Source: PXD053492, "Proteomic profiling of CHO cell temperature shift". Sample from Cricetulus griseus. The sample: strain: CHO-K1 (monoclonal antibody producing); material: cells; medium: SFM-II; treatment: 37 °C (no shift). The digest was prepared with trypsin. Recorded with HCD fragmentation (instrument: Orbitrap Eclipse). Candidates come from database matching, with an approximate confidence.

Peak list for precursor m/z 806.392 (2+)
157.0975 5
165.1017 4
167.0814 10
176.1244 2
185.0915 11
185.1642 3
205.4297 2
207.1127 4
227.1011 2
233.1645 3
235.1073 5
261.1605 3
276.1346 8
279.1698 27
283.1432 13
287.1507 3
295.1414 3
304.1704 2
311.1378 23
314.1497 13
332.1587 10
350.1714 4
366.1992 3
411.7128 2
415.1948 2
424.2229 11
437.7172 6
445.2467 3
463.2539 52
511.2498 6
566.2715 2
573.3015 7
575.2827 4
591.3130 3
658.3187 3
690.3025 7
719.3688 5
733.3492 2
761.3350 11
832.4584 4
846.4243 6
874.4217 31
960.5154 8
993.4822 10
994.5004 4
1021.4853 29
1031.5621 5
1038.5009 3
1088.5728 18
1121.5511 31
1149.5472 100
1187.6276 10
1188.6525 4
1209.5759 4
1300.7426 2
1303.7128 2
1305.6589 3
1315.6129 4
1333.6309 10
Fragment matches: 279.1698 -> y2 +FL; 366.1992 -> y3 +S; 463.2539 -> y4 +P; 591.3130 -> y5 +Q; 690.3025 -> b5; 761.3350 -> b6 +A; 874.4217 -> b7 +I; 437.7172 -> b7++; 1021.4853 -> b8 +F; 511.2498 -> b8++; 1149.5472 -> b9 +Q; 575.2827 -> b9++; 1333.6309 -> b11 +PS; 261.1605 -> y2-H2O; 445.2467 -> y4-H2O; 573.3015 -> y5-H2O; 287.1507 -> b2-NH3; 566.2715 -> b9-H2O++; 1315.6129 -> b11-H2O; 658.3187 -> b11-H2O++; 846.4243 -> a7; 1121.5511 -> a9; 157.0975 -> internal PS-CO; 167.0814 -> internal PS-H2O; 185.0915 -> internal PS; 207.1127 -> internal SF-CO; 227.1011 -> internal PE; 235.1073 -> internal SF; 276.1346 -> internal FQ; 314.1497 -> internal PSF-H2O; 332.1587 -> internal PSF
Candidates, best first:
- FRC[+57.0215]PEAIFQPSFL (possible, 45%)
- FRC[+57.0215]PEALFQPSFL (possible, 45%)
I/L variants: identical fragment masses.